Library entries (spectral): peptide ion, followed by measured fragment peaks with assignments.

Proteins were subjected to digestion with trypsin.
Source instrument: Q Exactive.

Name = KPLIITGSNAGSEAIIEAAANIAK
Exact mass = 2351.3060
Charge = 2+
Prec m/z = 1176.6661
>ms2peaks
    120.081, 16
    129.103, 40 y1-H2O
    136.076, 17
    147.113, 17 y1
    175.119, 19
    183.150, 15 int PL-CO
    200.140, 14 y2-H2O
    211.144, 39 int PL
    218.150, 32 y2
    218.313, 23
    226.155, 27 b2
    293.114, 27
    321.230, 36 b3-H2O
    324.228, 54 int PLI
    331.234, 24 y3
    339.240, 52 b3
    392.182, 22
    424.331, 15 a4
    437.314, 21 int PLII
    445.279, 41 y4
    452.324, 100 b4
    516.314, 33 y5
    537.414, 19 a5
    565.408, 73 b5
    587.355, 32 y6
    645.340, 31
    658.393, 38 y7
    666.456, 41 b6
    670.365, 35 b14^2
    686.355, 15
    723.482, 16 b7
    726.910, 25 b15^2
    787.436, 41 y8
    810.519, 14 b8
    847.973, 22 b17^2
    883.488, 28 b18^2
    900.518, 35 y9
    995.595, 29 b10
    1013.606, 14 y10
    1068.087, 17 b22^2
    1084.647, 19 y11
    1140.651, 60
    1167.674, 42 precursor-H2O^2
    1168.156, 83 precursor-NH3^2
    1169.129, 37
    1213.628, 17
    1277.695, 16
    1339.734, 25 b14
    1357.733, 32 y14
    1428.784, 19 y15
    1429.750, 16
    1452.805, 43 b15
    1474.779, 14
    1542.818, 17 y16
    1565.898, 24 b16
    1566.874, 19
    1617.893, 21
    1629.845, 14 y17
    1686.876, 38 y18
    1695.949, 15
    1787.924, 60 y19
    1789.884, 19
    1901.007, 27 y20
    1901.985, 26
ID confidence: secure

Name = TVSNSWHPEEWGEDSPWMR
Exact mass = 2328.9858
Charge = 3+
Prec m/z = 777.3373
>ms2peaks
    101.071, 9
    110.072, 17 immonium H
    120.081, 5
    128.107, 6
    129.102, 6
    130.065, 3
    136.076, 12
    147.113, 3
    153.102, 2
    159.092, 16 immonium W
    173.129, 100 a2
    175.119, 6 y1
    183.113, 2 b2-H2O
    186.088, 2
    200.140, 3
    201.105, 2
    201.124, 19 b2
    202.083, 3 int SN
    223.109, 2
    228.135, 2
    229.100, 2
    229.155, 6
    233.129, 2
    235.119, 4 int HP
    260.197, 3
    289.113, 4 int SNS
    324.147, 3 int WH
    411.175, 3 int SWH
    457.183, 3
    475.188, 2
    502.325, 3
    567.230, 2
    584.258, 11 b10^2
    589.293, 7 y4
    594.241, 3
    612.253, 12
    676.324, 20 y5
    678.303, 6
    692.337, 3
    759.820, 4 y12^2
    791.352, 6 y6
    800.490, 3
    819.345, 6 y13-H2O^2
    828.346, 4 y13^2
    828.850, 5 y13^2 iso1
    860.414, 3
    878.440, 2
    920.394, 2 y7
    928.544, 2
    938.602, 2
    967.393, 2
    977.416, 10 y8
    996.440, 3
    1037.498, 2
    1056.937, 3 y17-NH3^2
    1065.444, 14 y17^2
    1065.944, 21 y17^2 iso1
    1127.488, 5
    1163.492, 4 y9
    1258.521, 2
    1268.733, 2
    1292.541, 3 y10
    1518.636, 29 y12
    1655.684, 2 y13
ID confidence: secure

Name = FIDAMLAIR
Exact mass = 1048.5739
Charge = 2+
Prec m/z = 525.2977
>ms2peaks
    103.055, 1
    104.053, 1 immonium M
    110.072, 3
    112.088, 1 immonium R-NH3
    120.081, 51 immonium F
    129.103, 2
    130.065, 14
    132.081, 12
    136.076, 2
    141.102, 6
    143.118, 3
    144.081, 4
    145.076, 1
    157.134, 4
    158.093, 4 y1-NH3
    159.092, 40
    170.060, 23
    175.119, 20 y1
    185.129, 6
    187.070, 1
    187.087, 19
    189.069, 1
    198.128, 7
    199.181, 2
    200.144, 18
    210.129, 4
    227.155, 13
    227.176, 1
    233.165, 32 a2
    233.191, 1
    238.124, 1
    255.108, 1
    255.115, 1
    255.149, 38
    261.161, 4 b2
    262.119, 1
    271.177, 1 y2-NH3
    272.137, 6
    272.176, 82
    283.144, 7
    288.204, 2 y2
    300.171, 13
    314.174, 5
    318.112, 4 int DAM
    342.216, 2 y3-NH3
    359.240, 3 y3
    368.235, 1
    376.189, 4 b3
    402.178, 3
    419.203, 6
    436.230, 16
    472.325, 4 y4
    502.233, 3
    565.272, 12
    603.364, 6 y5
    619.285, 3
    636.310, 33
    674.402, 14 y6
    732.372, 5
    749.395, 100
    759.384, 3
    789.429, 42 y7
    862.481, 24
    902.510, 4 y8
ID confidence: secure

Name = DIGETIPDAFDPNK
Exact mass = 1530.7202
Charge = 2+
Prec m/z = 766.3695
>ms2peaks
    101.071, 17
    102.055, 8 immonium E
    110.072, 33
    120.081, 36 immonium F
    129.103, 33 y1-H2O
    130.065, 8
    130.087, 11 y1-NH3
    136.076, 52
    147.113, 20 y1
    156.077, 18
    159.092, 32
    159.113, 17
    171.113, 10
    173.129, 38
    175.119, 25
    183.113, 11
    185.128, 9
    187.071, 18
    187.145, 10
    197.128, 9
    200.140, 8
    201.124, 95 a2
    212.103, 14
    213.087, 17
    215.139, 12
    226.083, 9
    228.135, 10
    229.118, 29 b2
    231.097, 14
    233.129, 26
    243.109, 22
    243.135, 10
    261.123, 11
    261.153, 11 y2
    265.118, 9
    270.109, 26 int GET-H2O
    286.140, 15 b3
    288.119, 21 int GET
    292.129, 9
    293.113, 25
    300.157, 9 int IGE
    326.172, 8 int IPD
    342.178, 12
    355.198, 10
    358.210, 66 y3
    383.192, 11
    389.183, 17
    415.183, 9 b4
    455.242, 8
    473.238, 11 y4
    498.218, 22 b5-H2O
    516.230, 13 b5
    546.220, 35 int PDAFD
    653.846, 15
    691.344, 16 y6
    745.393, 10
    878.438, 8
    903.422, 100 y8
    1016.509, 9 y9
    1063.519, 8
    1093.553, 10
    1117.557, 17 y10
    1192.633, 11
    1303.625, 14 y12
ID confidence: secure

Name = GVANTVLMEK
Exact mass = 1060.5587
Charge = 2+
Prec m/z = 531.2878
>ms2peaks
    100.051, 15
    110.072, 15
    120.081, 14
    127.087, 10
    129.102, 100 a2
    130.087, 15 y1-NH3
    136.076, 10
    141.066, 5
    147.113, 22 y1
    155.082, 24
    157.097, 34 b2
    157.134, 19
    158.091, 8
    159.076, 9
    159.092, 9
    173.129, 7
    175.120, 15
    183.113, 7
    185.129, 19
    185.165, 12
    186.088, 10
    187.107, 6
    187.144, 13
    189.087, 8
    201.124, 9
    213.160, 23
    215.140, 9
    217.082, 17
    228.134, 8 b3
    233.148, 6
    234.145, 6
    238.118, 9
    247.111, 12
    256.127, 13
    258.146, 11 y2-H2O
    276.155, 9 y2
    287.135, 5 int ANT
    300.155, 6
    321.177, 13
    326.243, 5
    330.164, 9
    371.172, 6
    386.205, 6 int VANT
    401.205, 5
    407.196, 16 y3
    501.266, 8
    507.257, 5
    514.279, 6
    520.280, 19 y4
    521.774, 5
    562.303, 5
    604.310, 23
    619.347, 7 y5
    691.342, 21
    720.398, 10 y6
    788.396, 5
    804.429, 5
    805.431, 5
    834.442, 11 y7
    850.376, 6
    888.456, 8 y8-NH3
    905.477, 28 y8
    962.495, 14
    963.502, 18
ID confidence: secure